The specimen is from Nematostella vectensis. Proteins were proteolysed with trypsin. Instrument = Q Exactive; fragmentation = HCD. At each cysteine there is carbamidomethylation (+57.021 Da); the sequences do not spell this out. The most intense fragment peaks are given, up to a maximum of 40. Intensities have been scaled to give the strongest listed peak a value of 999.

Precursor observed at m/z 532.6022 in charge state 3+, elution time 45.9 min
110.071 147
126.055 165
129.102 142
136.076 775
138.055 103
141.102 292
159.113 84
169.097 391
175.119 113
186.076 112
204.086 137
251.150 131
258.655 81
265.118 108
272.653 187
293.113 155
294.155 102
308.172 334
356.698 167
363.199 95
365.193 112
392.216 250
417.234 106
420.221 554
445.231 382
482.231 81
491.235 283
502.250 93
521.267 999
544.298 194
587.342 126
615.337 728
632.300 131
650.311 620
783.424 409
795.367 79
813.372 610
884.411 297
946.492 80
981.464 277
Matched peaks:
175.119 y1
363.199 y3
420.221 y4
521.267 y5
650.311 y6
813.372 y7
884.411 y8
981.464 y9
491.235 y9^2+
251.150 b2
308.172 b3
445.231 b4
544.298 b5
272.653 b5^2+
615.337 b6
356.698 b7^2+
783.424 b8
392.216 b8^2+
946.492 b9
632.300 y6-H2O
795.367 y7-H2O
482.231 y9-H2O^2+
417.234 a4
587.342 a6
141.102 int. AP-CO
169.097 int. AP
265.118 int. YE-CO
293.113 int. YE
294.155 int. GHV
365.193 int. GHVA
110.071 imm. H
136.076 imm. Y
Peptide: LHGHVAPAYETGSTR (firm)
PTMs: none
Elemental formula: C69H106N22O22
Monoisotopic mass: 1594.7852 Da
Mass error: -0.3 ppm
Bond coverage: 12 of 14
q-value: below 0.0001
Organism: Nematostella vectensis
Neutral mass: 1594.785 Da
Order not fixed by the main ion series: L1-H2, S13-T14